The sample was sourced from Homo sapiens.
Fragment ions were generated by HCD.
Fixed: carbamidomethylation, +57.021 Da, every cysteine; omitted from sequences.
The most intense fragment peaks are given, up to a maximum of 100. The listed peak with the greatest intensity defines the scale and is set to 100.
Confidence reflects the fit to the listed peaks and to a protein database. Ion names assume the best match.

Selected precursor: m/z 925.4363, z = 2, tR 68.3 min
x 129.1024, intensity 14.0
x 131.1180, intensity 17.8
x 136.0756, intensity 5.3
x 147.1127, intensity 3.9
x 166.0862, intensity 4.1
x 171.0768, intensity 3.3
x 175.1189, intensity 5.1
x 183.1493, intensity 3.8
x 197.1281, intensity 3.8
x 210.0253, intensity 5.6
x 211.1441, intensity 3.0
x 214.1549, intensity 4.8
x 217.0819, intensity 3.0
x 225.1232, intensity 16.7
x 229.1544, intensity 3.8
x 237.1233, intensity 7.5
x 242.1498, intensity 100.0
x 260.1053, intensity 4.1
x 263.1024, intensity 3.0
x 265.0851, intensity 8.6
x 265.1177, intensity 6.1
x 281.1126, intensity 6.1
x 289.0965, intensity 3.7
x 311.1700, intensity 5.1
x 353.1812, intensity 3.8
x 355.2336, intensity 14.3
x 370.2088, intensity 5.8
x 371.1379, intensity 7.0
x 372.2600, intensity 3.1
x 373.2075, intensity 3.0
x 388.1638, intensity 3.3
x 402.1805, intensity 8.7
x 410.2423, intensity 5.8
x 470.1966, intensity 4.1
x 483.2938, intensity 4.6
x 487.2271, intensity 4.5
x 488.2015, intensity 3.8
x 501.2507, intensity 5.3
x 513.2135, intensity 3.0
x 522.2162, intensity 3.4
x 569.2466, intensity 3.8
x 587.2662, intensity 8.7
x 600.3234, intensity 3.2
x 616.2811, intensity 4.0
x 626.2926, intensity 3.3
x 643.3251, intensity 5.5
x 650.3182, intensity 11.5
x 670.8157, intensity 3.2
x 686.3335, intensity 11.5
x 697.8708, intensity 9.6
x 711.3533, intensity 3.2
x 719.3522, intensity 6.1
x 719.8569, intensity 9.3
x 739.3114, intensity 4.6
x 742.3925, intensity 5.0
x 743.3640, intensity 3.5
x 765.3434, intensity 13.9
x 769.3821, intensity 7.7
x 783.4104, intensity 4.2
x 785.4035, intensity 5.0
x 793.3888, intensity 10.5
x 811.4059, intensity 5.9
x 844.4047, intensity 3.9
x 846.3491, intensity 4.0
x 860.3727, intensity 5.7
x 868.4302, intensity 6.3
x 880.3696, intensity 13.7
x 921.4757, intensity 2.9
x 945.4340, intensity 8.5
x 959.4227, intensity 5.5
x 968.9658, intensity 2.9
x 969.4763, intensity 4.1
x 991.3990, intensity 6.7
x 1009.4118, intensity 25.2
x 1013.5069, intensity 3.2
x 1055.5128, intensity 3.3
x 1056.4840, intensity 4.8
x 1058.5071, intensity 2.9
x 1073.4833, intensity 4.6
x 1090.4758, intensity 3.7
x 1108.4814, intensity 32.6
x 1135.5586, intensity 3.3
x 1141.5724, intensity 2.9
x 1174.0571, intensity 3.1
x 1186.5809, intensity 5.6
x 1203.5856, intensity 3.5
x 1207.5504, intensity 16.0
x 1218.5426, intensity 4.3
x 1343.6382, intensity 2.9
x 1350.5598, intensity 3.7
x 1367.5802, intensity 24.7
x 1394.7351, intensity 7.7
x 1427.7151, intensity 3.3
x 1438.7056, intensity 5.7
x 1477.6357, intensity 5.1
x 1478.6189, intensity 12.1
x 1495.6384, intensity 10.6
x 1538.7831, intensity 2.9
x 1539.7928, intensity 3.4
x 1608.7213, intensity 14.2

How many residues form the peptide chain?
A total of 16 residues.

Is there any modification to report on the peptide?
Nope.

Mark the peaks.
214.1549 a2, 217.0819 int. TD, 225.1232 b2-NH3, 242.1498 b2, 260.1053 int. CV, 265.0851 y2, 289.0965 int. QC, 355.2336 b3, 370.2088 int. QIQ, 388.1638 int. QCV, 402.1805 int. IQC, 483.2938 b4, 488.2015 int. EDDK, 501.2507 int. IQCV, 626.2926 b5-NH3, 643.3251 b5, 650.3182 y6, 739.3114 y13-H2O++, 742.3925 b6, 765.3434 y7, 860.3727 y15-NH3++, 880.3696 y8, 991.3990 y9-H2O, 1009.4118 y9, 1090.4758 y10-H2O, 1108.4814 y10, 1207.5504 y11, 1350.5598 y12-NH3, 1367.5802 y12, 1427.7151 b12, 1477.6357 y13-H2O, 1478.6189 y13-NH3, 1495.6384 y13, 1608.7213 y14

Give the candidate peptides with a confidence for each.
LQIQCVVEDDKVGTDM
Confidence: high, 99%

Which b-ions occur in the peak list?
b2, b3, b4, b5, b6 and b12.

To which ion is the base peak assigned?
At m/z 242.1498: b2, corresponding to the first 2 residues (LQ), charge 1+.

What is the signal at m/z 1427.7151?
The peak at m/z 1427.7151 is the ion b12, which here means the first 12 residues (LQIQCVVEDDKV), charge 1+.